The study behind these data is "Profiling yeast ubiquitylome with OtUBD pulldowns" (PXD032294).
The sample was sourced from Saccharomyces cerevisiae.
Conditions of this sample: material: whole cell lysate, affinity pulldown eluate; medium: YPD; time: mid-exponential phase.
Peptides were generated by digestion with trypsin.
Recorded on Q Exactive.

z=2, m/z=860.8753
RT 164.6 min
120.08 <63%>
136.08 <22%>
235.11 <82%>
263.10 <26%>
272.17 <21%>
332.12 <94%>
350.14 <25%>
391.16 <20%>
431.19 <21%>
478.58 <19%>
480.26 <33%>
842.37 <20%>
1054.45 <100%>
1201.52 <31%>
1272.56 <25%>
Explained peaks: imm F = 120.08, a2 = 235.11, b2 = 263.10, b3-18 = 332.12, b3 = 350.14, b4-18 = 431.19, y3 = 480.26, y6 = 842.37, y8 = 1054.45, y9 = 1201.52, y10 = 1272.56
Suggested sequence: DFSVAFPDNC[+45.9877]VWFK (confidence 0.99)
Molecular formula: C81H109N17O21S2
Matched intensity: 86%
Cleavages seen: 7 of 13
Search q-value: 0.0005
Precursor neutral mass: 1719.736 Da
Order taken from the database: D1-F2, P7-D8, N9-V11, W12-K14